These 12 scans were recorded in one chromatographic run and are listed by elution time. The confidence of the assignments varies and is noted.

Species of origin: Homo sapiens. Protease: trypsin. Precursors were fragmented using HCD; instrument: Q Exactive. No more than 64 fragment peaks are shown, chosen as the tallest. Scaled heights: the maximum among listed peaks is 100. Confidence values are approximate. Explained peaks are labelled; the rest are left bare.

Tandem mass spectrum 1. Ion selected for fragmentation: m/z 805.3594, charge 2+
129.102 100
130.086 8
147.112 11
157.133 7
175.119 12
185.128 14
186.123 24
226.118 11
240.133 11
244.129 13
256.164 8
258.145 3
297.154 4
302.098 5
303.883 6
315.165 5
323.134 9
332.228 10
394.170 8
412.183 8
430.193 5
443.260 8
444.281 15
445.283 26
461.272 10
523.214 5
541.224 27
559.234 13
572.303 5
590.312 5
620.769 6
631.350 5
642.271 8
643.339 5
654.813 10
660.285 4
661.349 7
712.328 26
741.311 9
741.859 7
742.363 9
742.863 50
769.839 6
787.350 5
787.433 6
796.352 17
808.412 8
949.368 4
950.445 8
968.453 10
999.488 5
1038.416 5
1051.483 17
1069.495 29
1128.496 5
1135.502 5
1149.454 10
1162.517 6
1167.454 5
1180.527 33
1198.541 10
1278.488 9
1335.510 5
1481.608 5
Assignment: no reliable match

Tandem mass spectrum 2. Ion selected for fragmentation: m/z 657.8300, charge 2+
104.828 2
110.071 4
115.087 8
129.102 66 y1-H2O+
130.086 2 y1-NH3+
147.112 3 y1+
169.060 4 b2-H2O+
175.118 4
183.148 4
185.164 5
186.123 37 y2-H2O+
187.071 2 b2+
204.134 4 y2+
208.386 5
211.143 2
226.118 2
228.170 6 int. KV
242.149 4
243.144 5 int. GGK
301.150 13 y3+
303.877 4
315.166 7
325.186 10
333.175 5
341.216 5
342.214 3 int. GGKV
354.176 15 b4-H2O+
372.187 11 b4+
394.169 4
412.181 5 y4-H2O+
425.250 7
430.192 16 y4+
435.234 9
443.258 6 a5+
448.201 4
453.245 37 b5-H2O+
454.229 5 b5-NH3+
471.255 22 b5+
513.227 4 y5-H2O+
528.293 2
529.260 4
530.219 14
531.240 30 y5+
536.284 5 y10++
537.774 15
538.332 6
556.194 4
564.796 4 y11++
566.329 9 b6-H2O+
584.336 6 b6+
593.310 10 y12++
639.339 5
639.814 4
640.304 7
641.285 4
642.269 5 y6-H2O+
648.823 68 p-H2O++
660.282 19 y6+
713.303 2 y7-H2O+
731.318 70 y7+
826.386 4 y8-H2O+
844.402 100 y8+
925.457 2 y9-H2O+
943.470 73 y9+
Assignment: EGGKVIAETEN(-nh3)GK (prob. 0.75)

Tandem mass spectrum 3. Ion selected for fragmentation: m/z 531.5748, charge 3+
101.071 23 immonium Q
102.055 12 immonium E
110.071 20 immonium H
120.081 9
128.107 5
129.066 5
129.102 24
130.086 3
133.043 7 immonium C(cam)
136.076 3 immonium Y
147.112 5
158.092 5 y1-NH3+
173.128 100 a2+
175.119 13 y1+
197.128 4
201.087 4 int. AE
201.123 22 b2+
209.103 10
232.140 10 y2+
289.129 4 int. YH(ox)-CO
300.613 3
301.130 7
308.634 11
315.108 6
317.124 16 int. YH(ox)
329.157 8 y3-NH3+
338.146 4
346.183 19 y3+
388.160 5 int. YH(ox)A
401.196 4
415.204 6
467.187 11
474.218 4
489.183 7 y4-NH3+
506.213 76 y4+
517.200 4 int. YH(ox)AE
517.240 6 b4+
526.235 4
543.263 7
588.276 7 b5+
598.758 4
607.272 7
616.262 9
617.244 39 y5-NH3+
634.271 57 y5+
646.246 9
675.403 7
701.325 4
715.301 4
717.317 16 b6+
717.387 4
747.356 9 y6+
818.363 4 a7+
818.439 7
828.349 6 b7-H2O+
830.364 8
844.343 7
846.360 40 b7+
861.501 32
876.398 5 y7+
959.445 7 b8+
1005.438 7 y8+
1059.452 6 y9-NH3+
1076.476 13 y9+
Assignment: TVYH(ox)AEEIQC(cam)NGR (prob. 0.55)

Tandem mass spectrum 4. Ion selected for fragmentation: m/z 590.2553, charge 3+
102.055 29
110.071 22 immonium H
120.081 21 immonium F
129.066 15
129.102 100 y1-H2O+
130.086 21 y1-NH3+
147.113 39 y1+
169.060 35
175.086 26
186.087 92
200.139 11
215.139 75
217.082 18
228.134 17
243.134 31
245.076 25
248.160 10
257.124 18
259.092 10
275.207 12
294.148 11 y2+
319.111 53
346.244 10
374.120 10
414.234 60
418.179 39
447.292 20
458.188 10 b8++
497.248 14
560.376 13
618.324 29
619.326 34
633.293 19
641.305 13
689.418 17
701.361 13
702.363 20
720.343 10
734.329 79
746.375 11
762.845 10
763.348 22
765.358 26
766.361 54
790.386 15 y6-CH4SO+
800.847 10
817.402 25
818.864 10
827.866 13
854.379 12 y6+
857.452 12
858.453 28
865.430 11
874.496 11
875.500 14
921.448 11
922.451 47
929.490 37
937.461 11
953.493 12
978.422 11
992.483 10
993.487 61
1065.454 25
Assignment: NDGHYRGDPNW(ox)FM(ox)K (prob. 0.35)

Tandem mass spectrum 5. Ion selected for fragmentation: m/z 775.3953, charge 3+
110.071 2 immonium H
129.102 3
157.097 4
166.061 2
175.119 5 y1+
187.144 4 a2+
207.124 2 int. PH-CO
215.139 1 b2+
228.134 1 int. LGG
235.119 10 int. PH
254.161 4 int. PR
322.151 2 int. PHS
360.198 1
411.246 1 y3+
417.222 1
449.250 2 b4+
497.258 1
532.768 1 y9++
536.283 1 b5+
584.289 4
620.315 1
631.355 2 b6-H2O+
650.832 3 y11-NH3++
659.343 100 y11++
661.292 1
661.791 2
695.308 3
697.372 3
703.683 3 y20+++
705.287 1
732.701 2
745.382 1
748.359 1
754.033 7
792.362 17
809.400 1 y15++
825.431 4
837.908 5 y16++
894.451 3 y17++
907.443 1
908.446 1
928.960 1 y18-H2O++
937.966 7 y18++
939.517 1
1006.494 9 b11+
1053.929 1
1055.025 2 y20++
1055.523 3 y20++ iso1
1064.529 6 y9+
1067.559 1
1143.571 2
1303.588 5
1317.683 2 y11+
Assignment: TLPHSLGGAGDPRPPQAMEVHR at M+1 (prob. 0.90)
Order not fixed by the main ion series: T1-L2, P3-H4, G8-D11, P12-R13, P14-E19, V20-H21

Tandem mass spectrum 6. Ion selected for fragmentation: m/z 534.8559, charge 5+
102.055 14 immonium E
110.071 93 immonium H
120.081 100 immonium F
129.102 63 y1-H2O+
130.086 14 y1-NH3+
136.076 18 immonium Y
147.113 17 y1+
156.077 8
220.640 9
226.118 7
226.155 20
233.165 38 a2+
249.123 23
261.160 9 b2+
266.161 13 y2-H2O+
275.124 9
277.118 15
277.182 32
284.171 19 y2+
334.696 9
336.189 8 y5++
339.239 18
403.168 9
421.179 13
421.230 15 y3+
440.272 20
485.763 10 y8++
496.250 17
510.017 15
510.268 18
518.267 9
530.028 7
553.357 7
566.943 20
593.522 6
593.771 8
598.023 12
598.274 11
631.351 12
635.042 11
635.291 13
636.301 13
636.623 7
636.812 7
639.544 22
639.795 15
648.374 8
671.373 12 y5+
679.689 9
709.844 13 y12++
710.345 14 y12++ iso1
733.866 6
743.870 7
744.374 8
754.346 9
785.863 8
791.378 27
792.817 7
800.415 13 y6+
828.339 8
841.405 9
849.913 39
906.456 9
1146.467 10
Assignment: LFEENKGMYHFDADAVEHLHHK at M+3 (prob. 0.90)
Order not fixed by the main ion series: L1-F2, E3-H10, F11-D14, A15-V16, H18-L19

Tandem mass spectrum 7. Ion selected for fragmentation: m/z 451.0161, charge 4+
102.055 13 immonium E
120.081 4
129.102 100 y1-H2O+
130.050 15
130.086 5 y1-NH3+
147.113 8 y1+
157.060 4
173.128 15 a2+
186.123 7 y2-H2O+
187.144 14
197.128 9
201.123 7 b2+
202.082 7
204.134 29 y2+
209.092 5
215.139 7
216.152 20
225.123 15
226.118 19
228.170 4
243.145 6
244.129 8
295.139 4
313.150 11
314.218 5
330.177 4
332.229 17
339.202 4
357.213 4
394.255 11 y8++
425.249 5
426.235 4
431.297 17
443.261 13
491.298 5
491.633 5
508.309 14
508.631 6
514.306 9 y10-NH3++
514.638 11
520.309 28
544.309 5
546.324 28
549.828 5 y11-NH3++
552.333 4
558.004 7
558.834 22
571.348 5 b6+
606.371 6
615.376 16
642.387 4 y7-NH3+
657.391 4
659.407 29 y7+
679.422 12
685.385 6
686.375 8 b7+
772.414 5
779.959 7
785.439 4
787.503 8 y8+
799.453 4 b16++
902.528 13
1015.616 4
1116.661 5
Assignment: SLSVIAS(fo)AKEKTLGLAGK (prob. 0.25); SLS(fo)VIASAKEKTLGLAGK (prob. 0.05)

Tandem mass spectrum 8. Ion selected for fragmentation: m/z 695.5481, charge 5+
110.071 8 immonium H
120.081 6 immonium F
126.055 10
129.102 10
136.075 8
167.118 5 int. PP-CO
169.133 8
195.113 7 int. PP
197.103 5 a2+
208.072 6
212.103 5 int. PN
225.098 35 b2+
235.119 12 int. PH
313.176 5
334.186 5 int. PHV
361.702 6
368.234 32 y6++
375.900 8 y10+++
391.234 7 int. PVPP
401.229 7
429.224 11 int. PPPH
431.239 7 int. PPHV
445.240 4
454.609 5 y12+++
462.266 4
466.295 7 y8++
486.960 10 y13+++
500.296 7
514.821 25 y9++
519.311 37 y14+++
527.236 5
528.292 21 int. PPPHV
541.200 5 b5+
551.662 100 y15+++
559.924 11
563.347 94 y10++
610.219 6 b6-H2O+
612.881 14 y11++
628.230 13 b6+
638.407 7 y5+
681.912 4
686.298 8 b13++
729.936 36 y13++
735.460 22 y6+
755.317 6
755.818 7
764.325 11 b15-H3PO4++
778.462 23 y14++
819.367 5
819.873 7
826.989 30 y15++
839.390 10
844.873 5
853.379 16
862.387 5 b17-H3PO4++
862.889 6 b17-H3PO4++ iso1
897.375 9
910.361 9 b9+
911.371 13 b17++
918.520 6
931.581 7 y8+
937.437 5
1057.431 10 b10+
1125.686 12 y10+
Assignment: SHSDNSPNAFKDASS(ph)PVPPPHVPPPVPPLRPR (prob. 0.75); SHSDNSPNAFKDAS(ph)SPVPPPHVPPPVPPLRPR (prob. 0.20)

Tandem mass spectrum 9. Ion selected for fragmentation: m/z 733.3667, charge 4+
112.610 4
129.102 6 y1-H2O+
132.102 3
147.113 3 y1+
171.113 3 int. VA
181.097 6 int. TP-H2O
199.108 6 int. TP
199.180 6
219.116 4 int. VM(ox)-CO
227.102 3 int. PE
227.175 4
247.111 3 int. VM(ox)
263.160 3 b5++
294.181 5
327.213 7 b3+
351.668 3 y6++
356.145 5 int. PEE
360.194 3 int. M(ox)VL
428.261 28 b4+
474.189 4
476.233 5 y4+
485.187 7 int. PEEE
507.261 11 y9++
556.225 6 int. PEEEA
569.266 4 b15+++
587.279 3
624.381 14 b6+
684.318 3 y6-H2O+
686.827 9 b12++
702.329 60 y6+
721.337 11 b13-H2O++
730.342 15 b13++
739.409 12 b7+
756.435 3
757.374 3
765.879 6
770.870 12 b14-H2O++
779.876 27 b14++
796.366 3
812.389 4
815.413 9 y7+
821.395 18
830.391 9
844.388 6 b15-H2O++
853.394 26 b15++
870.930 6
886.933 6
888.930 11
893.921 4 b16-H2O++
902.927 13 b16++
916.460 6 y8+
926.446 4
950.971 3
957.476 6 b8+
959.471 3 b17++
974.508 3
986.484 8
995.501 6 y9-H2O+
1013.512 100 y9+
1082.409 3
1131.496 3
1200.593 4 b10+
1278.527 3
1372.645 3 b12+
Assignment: RVATPVDW(diox)KDGDSVM(ox)VLPTIPEEEAK (prob. 0.90)
Order not fixed by the main ion series: R1-A3, K9-D10, G11-D12, P21-E22, E23-A25

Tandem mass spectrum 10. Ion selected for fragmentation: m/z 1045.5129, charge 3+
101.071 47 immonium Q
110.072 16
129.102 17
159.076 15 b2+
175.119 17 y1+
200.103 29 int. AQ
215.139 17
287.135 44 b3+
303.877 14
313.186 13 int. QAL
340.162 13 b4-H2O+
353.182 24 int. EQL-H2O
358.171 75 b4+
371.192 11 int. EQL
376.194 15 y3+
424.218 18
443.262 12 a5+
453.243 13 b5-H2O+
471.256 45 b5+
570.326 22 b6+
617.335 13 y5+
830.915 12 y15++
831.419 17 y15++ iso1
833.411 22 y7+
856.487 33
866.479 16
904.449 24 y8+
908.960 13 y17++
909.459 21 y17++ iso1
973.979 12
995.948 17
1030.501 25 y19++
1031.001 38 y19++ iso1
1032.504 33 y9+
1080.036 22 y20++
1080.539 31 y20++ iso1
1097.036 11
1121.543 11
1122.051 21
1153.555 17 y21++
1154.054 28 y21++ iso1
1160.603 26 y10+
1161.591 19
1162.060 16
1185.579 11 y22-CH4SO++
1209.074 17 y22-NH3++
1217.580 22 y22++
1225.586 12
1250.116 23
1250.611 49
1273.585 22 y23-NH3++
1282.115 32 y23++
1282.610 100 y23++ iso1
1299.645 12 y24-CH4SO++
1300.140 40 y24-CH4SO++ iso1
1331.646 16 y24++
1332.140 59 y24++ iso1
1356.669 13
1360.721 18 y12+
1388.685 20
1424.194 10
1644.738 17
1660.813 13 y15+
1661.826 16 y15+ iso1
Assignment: SAQALVEQM(ox)VNEGVNADSIKQASEQLNSR at M+2 (prob. 0.90); SAQALVEQ(deam)M(ox)VNEGVNADSIKQASEQLNSR at M+1 (prob. 0.05)
Order not fixed by the main ion series: S1-A2, N11-E12, G13-V14, N15-D17, S18-I19, S23-E24, Q25-L26, N27-S28

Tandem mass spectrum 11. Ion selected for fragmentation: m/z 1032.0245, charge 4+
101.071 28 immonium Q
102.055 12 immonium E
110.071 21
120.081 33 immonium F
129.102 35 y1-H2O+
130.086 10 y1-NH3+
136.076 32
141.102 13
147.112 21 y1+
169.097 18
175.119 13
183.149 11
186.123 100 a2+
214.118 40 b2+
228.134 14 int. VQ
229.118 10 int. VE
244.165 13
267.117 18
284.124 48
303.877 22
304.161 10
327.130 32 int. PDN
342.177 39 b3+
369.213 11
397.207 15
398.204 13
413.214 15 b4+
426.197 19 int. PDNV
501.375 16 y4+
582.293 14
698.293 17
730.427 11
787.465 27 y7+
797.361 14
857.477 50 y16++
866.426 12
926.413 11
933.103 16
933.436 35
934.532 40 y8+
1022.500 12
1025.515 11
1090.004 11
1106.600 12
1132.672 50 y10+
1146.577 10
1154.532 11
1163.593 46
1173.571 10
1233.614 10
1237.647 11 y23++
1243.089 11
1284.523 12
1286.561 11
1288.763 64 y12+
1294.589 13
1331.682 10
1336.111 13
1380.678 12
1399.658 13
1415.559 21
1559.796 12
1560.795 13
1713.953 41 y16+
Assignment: NVQAEEMVEFSSGLKGM(ox)SLNLEPDNVGVVVFGNDKLIK at M+2 (prob. 0.70); NVQAEEM(ox)VEFSSGLKGMSLNLEPDNVGVVVFGNDKLIK at M+2 (prob. 0.20)

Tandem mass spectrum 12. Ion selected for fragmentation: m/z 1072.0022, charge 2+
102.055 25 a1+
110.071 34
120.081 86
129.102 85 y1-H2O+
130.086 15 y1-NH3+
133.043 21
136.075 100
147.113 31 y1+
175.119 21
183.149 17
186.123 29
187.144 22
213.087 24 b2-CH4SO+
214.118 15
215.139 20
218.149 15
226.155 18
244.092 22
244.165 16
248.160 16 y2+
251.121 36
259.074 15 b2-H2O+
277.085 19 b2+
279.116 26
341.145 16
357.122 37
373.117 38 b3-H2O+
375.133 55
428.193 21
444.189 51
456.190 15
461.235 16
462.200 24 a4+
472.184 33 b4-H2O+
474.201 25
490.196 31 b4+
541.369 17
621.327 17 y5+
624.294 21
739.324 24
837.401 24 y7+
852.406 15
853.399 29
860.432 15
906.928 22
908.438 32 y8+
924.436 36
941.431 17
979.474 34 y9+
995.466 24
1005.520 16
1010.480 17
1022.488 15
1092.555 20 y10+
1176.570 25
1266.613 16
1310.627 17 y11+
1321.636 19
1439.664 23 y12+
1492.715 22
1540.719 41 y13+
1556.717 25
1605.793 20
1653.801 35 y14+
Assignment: EM(ox)NVLTEW(diox)LAATDMELTK (prob. 0.40)